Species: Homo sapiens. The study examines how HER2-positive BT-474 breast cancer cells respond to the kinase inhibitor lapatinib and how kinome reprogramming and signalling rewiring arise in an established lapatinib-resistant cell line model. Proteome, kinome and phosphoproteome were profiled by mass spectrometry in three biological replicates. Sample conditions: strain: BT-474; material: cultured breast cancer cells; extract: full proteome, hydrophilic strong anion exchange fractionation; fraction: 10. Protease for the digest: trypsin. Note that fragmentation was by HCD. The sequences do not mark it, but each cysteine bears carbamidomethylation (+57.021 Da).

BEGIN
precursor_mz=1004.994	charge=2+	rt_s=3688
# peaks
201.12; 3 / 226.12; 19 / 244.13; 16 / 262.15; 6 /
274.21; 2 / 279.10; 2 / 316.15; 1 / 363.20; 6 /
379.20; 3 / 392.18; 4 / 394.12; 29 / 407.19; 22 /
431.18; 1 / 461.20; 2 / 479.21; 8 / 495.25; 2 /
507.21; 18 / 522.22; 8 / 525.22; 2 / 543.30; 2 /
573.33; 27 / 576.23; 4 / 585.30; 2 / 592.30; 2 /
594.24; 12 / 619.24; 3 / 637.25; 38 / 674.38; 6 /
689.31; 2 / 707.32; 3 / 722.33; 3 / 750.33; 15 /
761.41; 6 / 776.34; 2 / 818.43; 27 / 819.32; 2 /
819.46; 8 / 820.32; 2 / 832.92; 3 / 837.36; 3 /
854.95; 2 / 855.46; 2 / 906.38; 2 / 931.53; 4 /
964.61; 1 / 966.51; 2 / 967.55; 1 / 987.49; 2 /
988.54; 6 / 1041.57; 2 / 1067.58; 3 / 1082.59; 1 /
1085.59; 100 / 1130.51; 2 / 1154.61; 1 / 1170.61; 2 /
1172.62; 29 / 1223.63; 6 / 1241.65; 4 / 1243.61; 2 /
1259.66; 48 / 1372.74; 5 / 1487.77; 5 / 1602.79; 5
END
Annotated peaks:
mz,ion
262.15,y2
363.20,y3
573.33,y5
674.38,y6
761.41,y7
818.43,y8
931.53,y9
988.54,y10
1085.59,y11
543.30,y11(2+)
1172.62,y12
1259.66,y13
1372.74,y14
1487.77,y15
1602.79,y16
244.13,b2
407.19,b3
522.22,b4
637.25,b5
750.33,b6
837.36,b7
1067.58,y11-H2O
1154.61,y12-H2O
1241.65,y13-H2O
226.12,b2-H2O
619.24,b5-H2O
906.38,b8-H2O
379.20,a3
722.33,a6
201.12,int. IS
279.10,int. YD
316.15,int. DIS
392.18,int. IYD
394.12,int. YDD
431.18,int. DDIS
507.21,int. IYDD
Candidate peptides:
1) [Carbamyl]-SIYDDISSPGLGSTPLTSR, probability 99%
Chemical formula: C85H137N23O33 | Protein match: Nucleoporin NUP35 (NUP35, Q8NFH5) | Location: 93-111 | Organism: Homo sapiens | Order not shown by the fragments: S1-I2, P15-L16, S18-R19